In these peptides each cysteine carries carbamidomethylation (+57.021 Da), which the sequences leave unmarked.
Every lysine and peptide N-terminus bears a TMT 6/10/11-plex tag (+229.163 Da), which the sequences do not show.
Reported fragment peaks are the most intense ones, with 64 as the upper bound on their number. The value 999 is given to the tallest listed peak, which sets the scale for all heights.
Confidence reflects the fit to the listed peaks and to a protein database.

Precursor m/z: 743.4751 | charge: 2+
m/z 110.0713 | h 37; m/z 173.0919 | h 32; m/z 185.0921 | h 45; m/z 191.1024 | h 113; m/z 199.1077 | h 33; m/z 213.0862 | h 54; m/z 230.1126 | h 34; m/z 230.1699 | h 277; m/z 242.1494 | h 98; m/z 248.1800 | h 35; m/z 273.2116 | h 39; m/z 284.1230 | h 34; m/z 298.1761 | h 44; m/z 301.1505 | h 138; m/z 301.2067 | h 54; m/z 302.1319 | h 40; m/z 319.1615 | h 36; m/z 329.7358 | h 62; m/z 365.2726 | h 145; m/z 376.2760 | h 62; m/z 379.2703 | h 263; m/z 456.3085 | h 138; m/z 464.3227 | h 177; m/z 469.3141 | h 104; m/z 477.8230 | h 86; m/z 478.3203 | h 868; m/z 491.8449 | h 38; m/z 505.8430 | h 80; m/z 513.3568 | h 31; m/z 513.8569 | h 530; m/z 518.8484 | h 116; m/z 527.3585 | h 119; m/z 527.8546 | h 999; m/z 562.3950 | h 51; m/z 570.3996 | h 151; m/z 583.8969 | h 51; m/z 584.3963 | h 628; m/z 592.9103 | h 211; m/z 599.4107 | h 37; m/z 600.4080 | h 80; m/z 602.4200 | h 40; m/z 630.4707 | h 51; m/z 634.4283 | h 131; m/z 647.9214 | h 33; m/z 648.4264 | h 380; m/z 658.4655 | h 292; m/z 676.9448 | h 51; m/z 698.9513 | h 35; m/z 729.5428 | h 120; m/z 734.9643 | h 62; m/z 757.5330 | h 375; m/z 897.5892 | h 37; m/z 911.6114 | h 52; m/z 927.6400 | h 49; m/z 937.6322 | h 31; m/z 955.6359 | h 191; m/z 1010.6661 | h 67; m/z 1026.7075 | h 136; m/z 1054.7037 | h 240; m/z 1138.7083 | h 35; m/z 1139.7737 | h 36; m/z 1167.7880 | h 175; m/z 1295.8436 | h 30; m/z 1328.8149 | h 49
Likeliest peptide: AKVPTVLQTA (near certain)
Modifications: only the fixed ones; Molecular formula: C62[13C]8H122N14[15N]2O18; Calculated mass: 1484.9332 Da; Precursor error: +1.6 ppm; Cleavages seen: 8 of 9; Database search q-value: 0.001; Organism: Homo sapiens; Neutral mass: 1484.936 Da; Peptide ends: one end was not made by the enzyme; Residues the ladder does not order: P4-T5
Peak identities: 173.0919 -> y2-H2O, 191.1024 -> y2, 199.1077 -> int(PT), 230.1126 -> int(QT), 230.1699 -> cleaved tag, 242.1494 -> int(LQ), 273.2116 -> a1, 298.1761 -> int(VPT), 301.1505 -> y3-H2O, 301.2067 -> b1, 302.1319 -> y3-NH3, 319.1615 -> y3, 469.3141 -> b5-H2O++, 478.3203 -> b5++, 518.8484 -> b6-H2O++, 527.8546 -> b6++, 584.3963 -> b7++, 630.4707 -> a2, 648.4264 -> b8++, 658.4655 -> b2, 698.9513 -> b9++, 729.5428 -> a3, 734.9643 -> precursor-NH3++, 757.5330 -> b3, 927.6400 -> a5, 937.6322 -> b5-H2O, 955.6359 -> b5, 1026.7075 -> a6, 1054.7037 -> b6, 1167.7880 -> b7, 1295.8436 -> b8

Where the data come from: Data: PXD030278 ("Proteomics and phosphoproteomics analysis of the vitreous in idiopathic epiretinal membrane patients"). The sample was prepared from Homo sapiens. Experimental condition: material: vitreous humor. Protease for the digest: trypsin. Measured on Orbitrap Exploris 480 (HCD).